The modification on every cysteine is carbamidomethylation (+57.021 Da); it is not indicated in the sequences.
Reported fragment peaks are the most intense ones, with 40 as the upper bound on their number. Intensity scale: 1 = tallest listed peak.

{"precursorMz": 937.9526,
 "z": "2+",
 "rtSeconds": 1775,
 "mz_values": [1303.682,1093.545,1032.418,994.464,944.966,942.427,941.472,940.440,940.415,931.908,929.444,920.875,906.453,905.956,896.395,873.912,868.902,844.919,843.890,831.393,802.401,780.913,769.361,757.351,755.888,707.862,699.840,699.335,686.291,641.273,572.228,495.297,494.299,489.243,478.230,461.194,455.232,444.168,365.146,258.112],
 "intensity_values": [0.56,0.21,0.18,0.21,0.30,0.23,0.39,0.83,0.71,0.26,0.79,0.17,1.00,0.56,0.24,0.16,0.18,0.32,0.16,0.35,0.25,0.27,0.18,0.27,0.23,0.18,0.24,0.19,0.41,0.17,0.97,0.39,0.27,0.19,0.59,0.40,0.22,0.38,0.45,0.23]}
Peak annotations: 365.15 b3; 461.19 b4-NH3; 478.23 b4; 699.34 y13++; 699.84 y13++ M+1; 755.89 y14++; 802.40 b8; 905.96 precursor-CH4SO++; 906.45 precursor-CH4SO++ M+1; 929.44 precursor-NH3++
Rank 1: SYNLPVGAHLM[Oxidation]VEDGEK (possible, 60%)
Neutral mass: 1873.891 Da

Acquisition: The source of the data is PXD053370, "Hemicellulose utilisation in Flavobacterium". Species: Flavobacterium sp. F52. Experimental condition: material: whole cells; medium: minimal A medium with glucose. Enzyme: trypsin. The spectra were recorded on Orbitrap Fusion.